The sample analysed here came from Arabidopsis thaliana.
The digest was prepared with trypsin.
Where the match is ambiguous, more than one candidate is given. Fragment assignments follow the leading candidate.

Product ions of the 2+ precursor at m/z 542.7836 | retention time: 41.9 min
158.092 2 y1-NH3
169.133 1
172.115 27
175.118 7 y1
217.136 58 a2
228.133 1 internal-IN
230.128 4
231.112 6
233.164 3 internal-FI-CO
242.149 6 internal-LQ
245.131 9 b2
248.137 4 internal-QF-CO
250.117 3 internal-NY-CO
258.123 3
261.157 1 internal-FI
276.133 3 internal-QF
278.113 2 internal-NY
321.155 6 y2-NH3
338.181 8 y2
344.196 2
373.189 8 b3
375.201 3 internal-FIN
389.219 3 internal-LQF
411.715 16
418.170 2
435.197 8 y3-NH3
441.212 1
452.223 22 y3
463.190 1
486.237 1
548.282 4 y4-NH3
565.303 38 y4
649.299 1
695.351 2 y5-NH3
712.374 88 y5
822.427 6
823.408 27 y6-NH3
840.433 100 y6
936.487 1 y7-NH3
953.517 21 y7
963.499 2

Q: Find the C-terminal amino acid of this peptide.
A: R (arginine).

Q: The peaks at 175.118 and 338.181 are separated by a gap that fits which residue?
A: The spacing comes out at 163.063. That corresponds to tyrosine (Y), residue mass 163.063.

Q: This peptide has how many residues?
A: 8 amino acid residues.

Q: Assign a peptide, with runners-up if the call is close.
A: MLQFINYR, 0.99

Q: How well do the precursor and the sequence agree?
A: The calculated m/z is 542.7840, so the error is -0.8 ppm.